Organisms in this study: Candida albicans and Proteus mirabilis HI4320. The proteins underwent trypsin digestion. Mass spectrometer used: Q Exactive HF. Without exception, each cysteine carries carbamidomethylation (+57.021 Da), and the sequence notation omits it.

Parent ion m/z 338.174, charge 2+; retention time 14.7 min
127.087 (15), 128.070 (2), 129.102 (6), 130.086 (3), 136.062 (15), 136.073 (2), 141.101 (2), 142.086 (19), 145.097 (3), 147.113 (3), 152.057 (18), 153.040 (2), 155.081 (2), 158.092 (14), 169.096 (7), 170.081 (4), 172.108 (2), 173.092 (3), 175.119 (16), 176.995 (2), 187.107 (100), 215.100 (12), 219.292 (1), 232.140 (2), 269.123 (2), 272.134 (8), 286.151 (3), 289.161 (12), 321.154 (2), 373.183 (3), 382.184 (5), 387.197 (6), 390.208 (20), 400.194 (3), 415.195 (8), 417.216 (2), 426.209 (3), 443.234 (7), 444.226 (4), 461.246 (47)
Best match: DVATGGR (99%)
Modifications: none
Backbone bonds with an ion: 5 of 6
From protein: Large ribosomal subunit protein bL31 (rpmE, B4F176)
Position in protein: 50-56
Neutral mass: 674.333 Da
Order taken from the database: D1-V2
Ions assigned: 145.097 (int AT-CO) | 155.081 (int AT-H2O) | 158.092 (y1-NH3) | 173.092 (int AT) | 175.119 (y1) | 187.107 (a2) | 215.100 (b2) | 232.140 (y2) | 272.134 (y3-NH3) | 289.161 (y3) | 373.183 (y4-NH3) | 390.208 (y4) | 443.234 (y5-H2O) | 461.246 (y5)